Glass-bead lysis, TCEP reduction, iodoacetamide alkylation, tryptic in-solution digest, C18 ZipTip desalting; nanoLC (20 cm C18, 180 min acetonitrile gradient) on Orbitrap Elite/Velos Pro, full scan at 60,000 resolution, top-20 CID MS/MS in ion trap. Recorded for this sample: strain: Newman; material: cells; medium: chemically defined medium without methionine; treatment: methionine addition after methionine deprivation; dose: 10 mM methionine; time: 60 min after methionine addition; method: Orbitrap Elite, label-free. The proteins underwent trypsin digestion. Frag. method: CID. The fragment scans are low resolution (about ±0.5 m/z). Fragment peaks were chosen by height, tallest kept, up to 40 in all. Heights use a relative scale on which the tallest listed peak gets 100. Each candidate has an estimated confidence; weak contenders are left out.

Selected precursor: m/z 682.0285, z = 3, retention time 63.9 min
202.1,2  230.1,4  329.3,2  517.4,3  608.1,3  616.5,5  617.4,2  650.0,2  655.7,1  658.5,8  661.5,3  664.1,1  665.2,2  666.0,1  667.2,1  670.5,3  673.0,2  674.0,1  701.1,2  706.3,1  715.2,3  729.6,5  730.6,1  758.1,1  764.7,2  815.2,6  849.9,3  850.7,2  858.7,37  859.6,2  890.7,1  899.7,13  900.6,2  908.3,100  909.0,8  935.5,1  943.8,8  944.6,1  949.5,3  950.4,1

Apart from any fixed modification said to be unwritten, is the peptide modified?
Yes. To report: carbamidomethylation on the N-terminus.

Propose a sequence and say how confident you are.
{"(cam)-TAVSNNADNKNELVSLAVK": 0.85}

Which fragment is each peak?
230.1	b2
329.3	b3
517.4	y5
608.1	y11++
616.5	y6
617.4	y6 13C
658.5	b12++
715.2	b13++
729.6	y7
730.6	y7 13C
815.2	y15++
858.7	y16++ or y8
899.7	y17-NH3++ or b17++
908.3	y17++
943.8	y18++
949.5	b18++

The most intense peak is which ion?
m/z 908.3 is assigned as y17++, that is, the last 17 residues (VSNNADNKNELVSLAVK), charge 2+.

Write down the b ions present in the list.
b2, b3, b12, b13 and b18.